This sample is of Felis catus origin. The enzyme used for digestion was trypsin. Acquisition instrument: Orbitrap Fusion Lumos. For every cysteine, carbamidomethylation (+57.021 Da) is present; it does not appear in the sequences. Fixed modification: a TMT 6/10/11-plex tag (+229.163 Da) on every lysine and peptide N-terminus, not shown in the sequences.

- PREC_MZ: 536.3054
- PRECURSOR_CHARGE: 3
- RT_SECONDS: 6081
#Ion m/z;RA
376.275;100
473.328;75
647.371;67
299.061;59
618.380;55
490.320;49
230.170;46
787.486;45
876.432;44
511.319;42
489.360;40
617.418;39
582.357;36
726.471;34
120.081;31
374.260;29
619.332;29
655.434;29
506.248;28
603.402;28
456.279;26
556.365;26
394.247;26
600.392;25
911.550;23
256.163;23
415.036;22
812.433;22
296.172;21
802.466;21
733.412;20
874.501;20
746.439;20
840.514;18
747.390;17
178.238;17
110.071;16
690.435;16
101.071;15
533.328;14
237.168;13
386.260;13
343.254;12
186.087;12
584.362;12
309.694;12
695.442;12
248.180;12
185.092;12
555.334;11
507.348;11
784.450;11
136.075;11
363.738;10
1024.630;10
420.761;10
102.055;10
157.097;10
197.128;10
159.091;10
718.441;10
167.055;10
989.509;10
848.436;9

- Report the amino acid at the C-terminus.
  K = lysine.

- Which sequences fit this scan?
  GVFNVQMEPK (99%)

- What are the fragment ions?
  376.275 (y1); 473.328 (y2); 237.168 (y2(2+)); 733.412 (y4); 386.260 (b2); 533.328 (b3); 647.371 (b4); 746.439 (b5); 874.501 (b6); 584.362 (y3-H2O); 718.441 (a5); 101.071 (Imm-Q); 102.055 (Imm-E); 120.081 (Imm-F); 230.170 (cleaved tag)